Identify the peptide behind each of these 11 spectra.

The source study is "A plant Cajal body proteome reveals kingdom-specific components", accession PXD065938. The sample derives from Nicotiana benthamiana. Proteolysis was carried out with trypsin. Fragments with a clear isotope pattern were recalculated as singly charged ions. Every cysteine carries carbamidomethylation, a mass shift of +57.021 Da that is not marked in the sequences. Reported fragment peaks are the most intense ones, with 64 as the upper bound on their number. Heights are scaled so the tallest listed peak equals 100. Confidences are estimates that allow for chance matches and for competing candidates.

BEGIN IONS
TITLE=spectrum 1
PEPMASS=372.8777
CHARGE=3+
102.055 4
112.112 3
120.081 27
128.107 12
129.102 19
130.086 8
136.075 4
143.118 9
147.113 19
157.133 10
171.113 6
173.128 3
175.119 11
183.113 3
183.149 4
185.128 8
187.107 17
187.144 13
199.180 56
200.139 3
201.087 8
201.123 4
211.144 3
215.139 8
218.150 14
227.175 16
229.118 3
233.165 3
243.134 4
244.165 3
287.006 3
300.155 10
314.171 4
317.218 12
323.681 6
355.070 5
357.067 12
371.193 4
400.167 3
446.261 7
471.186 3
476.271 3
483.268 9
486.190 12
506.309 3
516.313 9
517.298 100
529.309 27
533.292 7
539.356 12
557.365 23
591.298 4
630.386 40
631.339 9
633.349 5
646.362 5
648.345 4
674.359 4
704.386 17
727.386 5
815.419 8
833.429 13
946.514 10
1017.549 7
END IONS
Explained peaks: y1 (175.119); y5 (633.349); y6 (704.386); y7 (833.429); y8 (946.514); y9 (1017.549); b2 (171.113); y7-H2O (815.419); a2 (143.118); immonium E (102.055)
Assignment: VALEACVKAR
Conf.: fairly high
Monoisotopic mass: 1115.6121 Da
Precursor mass error: -0.8 ppm

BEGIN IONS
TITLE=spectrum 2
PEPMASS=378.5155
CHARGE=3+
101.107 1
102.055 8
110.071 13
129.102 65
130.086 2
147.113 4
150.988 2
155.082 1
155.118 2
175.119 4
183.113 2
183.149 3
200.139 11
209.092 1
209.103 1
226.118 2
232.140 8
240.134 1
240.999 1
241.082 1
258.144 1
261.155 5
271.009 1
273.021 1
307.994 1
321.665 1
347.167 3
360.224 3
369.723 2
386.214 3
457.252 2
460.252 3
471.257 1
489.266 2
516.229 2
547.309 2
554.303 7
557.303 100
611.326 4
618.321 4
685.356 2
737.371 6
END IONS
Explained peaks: y1 (147.113); y2 (261.155); y3 (360.224); y4 (489.266); b2 (258.144); b4 (516.229); y1-H2O (129.102); y1-NH3 (130.086); y4-H2O (471.257); b2-H2O (240.134); a1 (101.107); immonium E (102.055)
Assignment: KEEEEEVNK
Conf.: fairly high
Monoisotopic mass: 1132.5248 Da
Precursor mass error: -0.1 ppm

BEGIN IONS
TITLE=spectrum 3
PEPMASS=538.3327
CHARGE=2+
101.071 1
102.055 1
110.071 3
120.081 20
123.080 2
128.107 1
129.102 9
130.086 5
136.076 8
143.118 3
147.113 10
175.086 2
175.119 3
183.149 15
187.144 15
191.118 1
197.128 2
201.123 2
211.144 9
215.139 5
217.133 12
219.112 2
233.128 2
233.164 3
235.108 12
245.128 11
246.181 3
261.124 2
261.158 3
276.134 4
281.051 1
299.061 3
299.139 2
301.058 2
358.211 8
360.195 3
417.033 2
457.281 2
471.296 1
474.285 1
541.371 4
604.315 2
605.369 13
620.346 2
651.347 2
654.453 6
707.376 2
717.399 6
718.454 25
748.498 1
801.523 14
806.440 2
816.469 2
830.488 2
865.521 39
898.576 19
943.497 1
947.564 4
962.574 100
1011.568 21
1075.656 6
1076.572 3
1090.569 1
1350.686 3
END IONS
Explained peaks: y1 (147.113); y2 (246.181); y5 (605.369); y6 (718.454); y7 (865.521); y8 (962.574); b2 (211.144); b3 (358.211); b4 (471.296); b6 (717.399); b7 (830.488); y1-H2O (129.102); y1-NH3 (130.086); y5-CH4SO (541.371); y6-CH4SO (654.453); y7-CH4SO (801.523); y8-CH4SO (898.576); a2 (183.149); precursor (1075.656); internal PF-CO (217.133); internal FL-CO (233.164); internal PF (245.128); internal M(+15.99)I (261.124); internal FL (261.158); internal LVM(+15.99) (360.195); internal PFLV (457.281); internal PFLVM(+15.99) (604.315); immonium F (120.081)
Assignment: LPFLVM(+15.99)IVK
Conf.: high
Monoisotopic mass: 1074.6511 Da
Precursor mass error: -0.3 ppm

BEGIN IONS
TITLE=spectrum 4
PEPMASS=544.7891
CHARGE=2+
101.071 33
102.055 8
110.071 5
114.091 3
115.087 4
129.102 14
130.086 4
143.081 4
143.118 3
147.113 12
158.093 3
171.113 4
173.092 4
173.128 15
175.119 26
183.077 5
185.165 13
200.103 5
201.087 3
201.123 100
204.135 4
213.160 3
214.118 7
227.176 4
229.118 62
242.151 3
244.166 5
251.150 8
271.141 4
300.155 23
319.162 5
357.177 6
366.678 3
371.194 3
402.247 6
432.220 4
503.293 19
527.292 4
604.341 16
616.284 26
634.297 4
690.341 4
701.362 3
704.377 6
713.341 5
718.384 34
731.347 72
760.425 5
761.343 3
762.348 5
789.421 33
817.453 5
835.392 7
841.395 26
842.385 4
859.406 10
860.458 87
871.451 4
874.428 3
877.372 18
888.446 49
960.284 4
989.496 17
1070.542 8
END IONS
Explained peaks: y1 (175.119); y3 (402.247); y4 (503.293); y5 (604.341); y6 (718.384); y7 (789.421); y8 (860.458); y9 (989.496); b2 (229.118); b3 (300.155); b4 (371.194); y1-NH3 (158.093); y6-NH3 (701.362); a2 (201.123); internal AA-CO (115.087); internal AA (143.081); internal EA-CO (173.092); internal EA-H2O (183.077); internal EA (201.087); immonium E (102.055)
Assignment: VEAANTTLNR
Conf.: high
Monoisotopic mass: 1087.5622 Da
Precursor mass error: +1.3 ppm

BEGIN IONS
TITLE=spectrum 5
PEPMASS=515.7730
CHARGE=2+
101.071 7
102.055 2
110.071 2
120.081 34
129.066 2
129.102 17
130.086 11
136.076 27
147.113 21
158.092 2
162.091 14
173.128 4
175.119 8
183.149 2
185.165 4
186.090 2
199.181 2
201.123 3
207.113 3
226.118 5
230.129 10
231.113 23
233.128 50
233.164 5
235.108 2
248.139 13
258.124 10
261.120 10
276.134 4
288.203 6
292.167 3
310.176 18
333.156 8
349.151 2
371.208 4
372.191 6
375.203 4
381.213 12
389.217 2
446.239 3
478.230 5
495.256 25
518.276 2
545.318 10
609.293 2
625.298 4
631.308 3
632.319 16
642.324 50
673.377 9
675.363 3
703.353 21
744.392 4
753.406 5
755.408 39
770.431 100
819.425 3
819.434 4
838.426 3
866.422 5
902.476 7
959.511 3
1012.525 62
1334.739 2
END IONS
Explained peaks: y1 (147.113); y6 (755.408); y7 (902.476); b2 (276.134); b3 (375.203); b4 (446.239); b5 (609.293); y1-H2O (129.102); y1-NH3 (130.086); b2-H2O (258.124); b7-H2O (866.422); a1 (101.071); a2 (248.139); immonium F (120.081); immonium Y (136.076)
Assignment: QFVAYM(+15.99)KK
Conf.: high
Monoisotopic mass: 1029.5317 Da
Precursor mass error: -0.3 ppm

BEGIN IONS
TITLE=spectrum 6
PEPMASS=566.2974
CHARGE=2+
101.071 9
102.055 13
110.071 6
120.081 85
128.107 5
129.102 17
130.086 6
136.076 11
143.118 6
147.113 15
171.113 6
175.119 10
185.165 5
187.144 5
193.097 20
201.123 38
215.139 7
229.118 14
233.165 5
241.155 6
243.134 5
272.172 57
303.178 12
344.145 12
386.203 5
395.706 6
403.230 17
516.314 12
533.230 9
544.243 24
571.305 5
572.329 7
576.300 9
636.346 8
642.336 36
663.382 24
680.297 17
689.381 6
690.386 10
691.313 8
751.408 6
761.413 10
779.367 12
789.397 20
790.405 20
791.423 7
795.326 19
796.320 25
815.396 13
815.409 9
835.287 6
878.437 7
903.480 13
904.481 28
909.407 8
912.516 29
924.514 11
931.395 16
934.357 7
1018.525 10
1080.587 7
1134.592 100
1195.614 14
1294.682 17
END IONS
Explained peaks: y1 (147.113); y6 (576.300); y7 (689.381); y9 (903.480); b2 (229.118); b3 (344.145); y1-H2O (129.102); y1-NH3 (130.086); a2 (201.123)
Assignment: DIDVLDGLSGK
Conf.: fairly high
Monoisotopic mass: 1130.5819 Da
Precursor mass error: -1.5 ppm

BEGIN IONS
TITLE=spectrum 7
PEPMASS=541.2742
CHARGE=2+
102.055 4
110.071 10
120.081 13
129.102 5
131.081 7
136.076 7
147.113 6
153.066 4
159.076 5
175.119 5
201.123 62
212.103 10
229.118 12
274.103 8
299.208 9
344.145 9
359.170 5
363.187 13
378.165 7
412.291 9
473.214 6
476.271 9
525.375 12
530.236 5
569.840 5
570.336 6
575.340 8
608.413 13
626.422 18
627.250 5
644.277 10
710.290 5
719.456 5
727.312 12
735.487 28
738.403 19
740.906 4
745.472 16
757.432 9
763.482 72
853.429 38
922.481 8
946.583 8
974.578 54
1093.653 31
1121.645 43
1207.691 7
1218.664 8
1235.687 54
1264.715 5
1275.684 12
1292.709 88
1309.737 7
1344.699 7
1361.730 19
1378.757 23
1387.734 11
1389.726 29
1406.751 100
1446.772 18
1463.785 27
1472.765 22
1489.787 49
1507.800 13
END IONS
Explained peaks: y1 (147.113); y3 (363.187); y4 (476.271); y5 (575.340); y6 (738.403); y7 (853.429); b2 (229.118); b3 (344.145); y1-H2O (129.102); a2 (201.123); immonium E (102.055); immonium Y (136.076)
Assignment: DLDYVISEK
Conf.: high
Monoisotopic mass: 1080.5339 Da
Precursor mass error: -0.1 ppm

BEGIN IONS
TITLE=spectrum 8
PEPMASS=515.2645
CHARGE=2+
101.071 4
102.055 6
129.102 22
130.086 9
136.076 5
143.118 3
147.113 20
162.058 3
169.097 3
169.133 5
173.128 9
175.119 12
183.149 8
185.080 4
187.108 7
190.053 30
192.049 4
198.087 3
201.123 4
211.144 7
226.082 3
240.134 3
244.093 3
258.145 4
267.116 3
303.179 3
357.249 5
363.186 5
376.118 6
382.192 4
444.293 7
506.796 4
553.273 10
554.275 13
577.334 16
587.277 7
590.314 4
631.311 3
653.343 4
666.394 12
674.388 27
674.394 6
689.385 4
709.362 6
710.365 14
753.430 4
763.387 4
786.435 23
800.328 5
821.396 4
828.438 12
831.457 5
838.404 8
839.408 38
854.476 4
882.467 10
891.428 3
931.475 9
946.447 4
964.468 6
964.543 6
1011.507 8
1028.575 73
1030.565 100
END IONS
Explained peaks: y1 (147.113); y5 (590.314); y6 (689.385); y7 (786.435); b2 (244.093); y1-H2O (129.102); y1-NH3 (130.086); b2-H2O (226.082); a1 (101.071)
Assignment: QDPVQDSLK
Conf.: fairly high
Monoisotopic mass: 1028.5138 Da
Precursor mass error: +0.6 ppm

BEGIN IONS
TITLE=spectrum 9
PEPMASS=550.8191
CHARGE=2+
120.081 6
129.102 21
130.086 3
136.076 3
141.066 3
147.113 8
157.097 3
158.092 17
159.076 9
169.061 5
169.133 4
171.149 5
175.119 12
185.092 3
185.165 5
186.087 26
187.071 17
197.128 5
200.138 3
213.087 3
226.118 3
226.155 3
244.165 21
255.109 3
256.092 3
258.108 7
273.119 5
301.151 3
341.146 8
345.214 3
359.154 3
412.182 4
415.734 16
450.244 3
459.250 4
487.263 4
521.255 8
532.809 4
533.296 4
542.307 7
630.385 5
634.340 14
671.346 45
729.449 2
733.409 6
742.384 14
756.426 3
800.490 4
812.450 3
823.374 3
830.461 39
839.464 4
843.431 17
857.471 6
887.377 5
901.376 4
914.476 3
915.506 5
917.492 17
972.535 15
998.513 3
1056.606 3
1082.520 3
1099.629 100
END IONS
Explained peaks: y1 (147.113); y6 (630.385); y7 (729.449); y9 (972.535); y1-H2O (129.102); y1-NH3 (130.086); y2-H2O (200.138); b2-H2O (226.118); precursor-NH3²⁺ (542.307)
Assignment: KDQVEAVIAK
Conf.: fairly high
Monoisotopic mass: 1099.6237 Da
Precursor mass error: -0.1 ppm

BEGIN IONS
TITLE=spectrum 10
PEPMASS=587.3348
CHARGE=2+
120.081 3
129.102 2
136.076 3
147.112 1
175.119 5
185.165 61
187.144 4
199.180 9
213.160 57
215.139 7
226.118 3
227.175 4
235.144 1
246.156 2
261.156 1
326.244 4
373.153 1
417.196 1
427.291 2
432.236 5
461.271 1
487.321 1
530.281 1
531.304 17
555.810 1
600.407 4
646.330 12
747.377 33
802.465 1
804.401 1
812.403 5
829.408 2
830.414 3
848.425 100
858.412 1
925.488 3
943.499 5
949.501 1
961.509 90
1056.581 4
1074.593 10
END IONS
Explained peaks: y1 (175.119); y2 (246.156); y3 (432.236); y4 (531.304); y5 (646.330); y6 (747.377); y7 (848.425); y8 (961.509); y9 (1074.593); b2 (213.160); b3 (326.244); b4 (427.291); y7-H2O (830.414); y8-H2O (943.499); y9-H2O (1056.581); a2 (185.165); internal IT-CO (187.144); internal LI-CO (199.180); internal IT (215.139); internal LI (227.175); internal TTDV (417.196)
Assignment: VLITTDVWAR
Conf.: high
Monoisotopic mass: 1172.6554 Da
Precursor mass error: -0.3 ppm

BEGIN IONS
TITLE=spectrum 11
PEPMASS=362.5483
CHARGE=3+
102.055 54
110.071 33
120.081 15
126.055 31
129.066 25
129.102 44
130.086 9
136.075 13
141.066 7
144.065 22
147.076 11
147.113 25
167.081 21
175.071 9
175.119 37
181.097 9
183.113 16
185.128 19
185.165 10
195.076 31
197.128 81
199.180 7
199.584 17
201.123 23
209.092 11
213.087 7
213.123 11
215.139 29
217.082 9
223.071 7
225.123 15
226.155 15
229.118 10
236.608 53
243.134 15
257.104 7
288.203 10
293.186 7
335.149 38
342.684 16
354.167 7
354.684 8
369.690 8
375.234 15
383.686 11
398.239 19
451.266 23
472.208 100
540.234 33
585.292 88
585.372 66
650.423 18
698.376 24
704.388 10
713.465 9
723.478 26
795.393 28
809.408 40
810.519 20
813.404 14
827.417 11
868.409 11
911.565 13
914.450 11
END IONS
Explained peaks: y1 (175.119); y2 (288.203); y3 (375.234); y5 (585.372); y5²⁺ (293.186); y6 (713.465); y7 (810.519); y8 (911.565); b2 (175.071); a2 (147.076)
Assignment: SSTPKPLSIR
Conf.: fairly high
Monoisotopic mass: 1084.6241 Da
Precursor mass error: -0.9 ppm